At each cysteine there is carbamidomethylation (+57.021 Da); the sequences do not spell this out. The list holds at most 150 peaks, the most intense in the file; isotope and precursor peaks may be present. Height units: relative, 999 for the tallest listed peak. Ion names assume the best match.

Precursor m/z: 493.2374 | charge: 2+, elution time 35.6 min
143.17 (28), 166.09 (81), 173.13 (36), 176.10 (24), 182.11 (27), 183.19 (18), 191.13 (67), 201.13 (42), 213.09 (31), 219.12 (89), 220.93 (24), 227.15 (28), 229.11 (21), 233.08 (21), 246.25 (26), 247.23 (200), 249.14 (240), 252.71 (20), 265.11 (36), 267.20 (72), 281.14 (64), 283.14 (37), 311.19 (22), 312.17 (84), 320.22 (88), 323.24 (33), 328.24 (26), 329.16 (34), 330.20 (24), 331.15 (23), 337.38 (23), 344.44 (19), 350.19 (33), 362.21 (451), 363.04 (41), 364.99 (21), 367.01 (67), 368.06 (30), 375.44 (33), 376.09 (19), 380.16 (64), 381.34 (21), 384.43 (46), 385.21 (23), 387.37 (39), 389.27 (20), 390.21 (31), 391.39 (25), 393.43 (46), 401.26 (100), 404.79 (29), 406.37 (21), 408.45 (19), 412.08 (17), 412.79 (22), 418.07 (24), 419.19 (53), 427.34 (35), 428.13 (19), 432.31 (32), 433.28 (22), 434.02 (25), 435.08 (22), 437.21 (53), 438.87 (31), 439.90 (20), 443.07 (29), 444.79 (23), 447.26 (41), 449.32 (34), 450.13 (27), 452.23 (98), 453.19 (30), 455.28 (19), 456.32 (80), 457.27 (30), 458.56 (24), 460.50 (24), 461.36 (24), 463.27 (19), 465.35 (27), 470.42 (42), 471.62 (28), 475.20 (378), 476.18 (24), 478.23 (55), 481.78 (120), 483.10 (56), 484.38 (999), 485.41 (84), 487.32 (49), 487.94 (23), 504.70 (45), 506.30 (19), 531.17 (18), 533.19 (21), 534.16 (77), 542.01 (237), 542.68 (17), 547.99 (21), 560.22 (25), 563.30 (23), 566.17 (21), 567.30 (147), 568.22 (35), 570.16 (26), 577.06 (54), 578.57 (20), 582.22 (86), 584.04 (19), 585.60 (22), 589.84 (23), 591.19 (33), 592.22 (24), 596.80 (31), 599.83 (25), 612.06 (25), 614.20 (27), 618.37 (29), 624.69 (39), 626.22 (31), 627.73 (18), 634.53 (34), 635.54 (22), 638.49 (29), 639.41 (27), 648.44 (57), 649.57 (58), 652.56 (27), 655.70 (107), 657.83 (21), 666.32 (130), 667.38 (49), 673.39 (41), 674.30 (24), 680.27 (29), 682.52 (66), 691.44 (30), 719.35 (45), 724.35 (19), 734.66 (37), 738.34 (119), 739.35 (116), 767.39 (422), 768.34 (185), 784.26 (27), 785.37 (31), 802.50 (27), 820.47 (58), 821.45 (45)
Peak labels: 166.09 y(1), 267.20 y(2), 452.23 y(4), 567.30 y(5), 666.32 y(6), 767.39 y(7), 219.12 b(2), 320.22 b(3), 419.19 b(4), 719.35 b(7), 820.47 b(8), 249.14 y(2)-H2O, 401.26 b(4)-H2O, 191.13 a(2), 484.38 parent-H2O^2+, 453.19 y(4) M+1, 568.22 y(5) M+1, 667.38 y(6) M+1, 768.34 y(7) M+1
Possible sequences:
1) SMTVDGKTF: firm, 99%
Mods: none
Error: +1.6 ppm
Bonds covered: 6 of 8
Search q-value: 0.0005
Protein: Inter-alpha-trypsin inhibitor heavy chain H2 (ITIH2, P19823)
Location: 120-128
Protein's organism: Homo sapiens
Observed mass: 984.460 Da

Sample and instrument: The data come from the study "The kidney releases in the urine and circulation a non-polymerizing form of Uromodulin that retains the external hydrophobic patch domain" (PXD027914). Species: Homo sapiens. The sample: method: Orbitrap Fusion Lumos, chymotrypsin digest, CID. The digesting enzyme was chymotrypsin. Fragmentation | CID. Fragment masses are of low resolution, good to about 0.5 m/z.